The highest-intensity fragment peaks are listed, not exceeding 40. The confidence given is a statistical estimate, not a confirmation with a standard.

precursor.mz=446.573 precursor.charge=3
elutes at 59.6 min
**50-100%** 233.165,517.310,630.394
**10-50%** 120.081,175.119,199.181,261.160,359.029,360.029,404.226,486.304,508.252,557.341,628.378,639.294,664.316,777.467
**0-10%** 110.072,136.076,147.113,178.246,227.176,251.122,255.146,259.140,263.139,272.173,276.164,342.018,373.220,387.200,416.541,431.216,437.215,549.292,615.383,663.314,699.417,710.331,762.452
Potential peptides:
1) HDLAAMAAAITPR (prob. 99%)
Elemental formula: C57H96N18O17S
Monoisotopic mass: 1336.6922 Da
Matched intensity: 21%
Backbone bonds with an ion: 9 of 12
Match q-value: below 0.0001
Residues the ladder does not order: H1-A4
Interpreted peaks:
110.072,imm H
175.119,y1
255.146,y2-NH3
272.173,y2
373.220,y3
437.215,b4
486.304,y4
508.252,b5
557.341,y5
628.378,y6
639.294,b6
699.417,y7
710.331,b7

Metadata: Sampled organism(s): Moorella thermoacetica ATCC 39073. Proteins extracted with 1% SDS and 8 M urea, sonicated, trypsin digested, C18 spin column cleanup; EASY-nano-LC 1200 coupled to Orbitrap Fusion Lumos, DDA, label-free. Sample conditions: strain: ATCC 39073. Digestion was done with trypsin. Mass spectrometer: Orbitrap Fusion Lumos. Fragmentation method: HCD.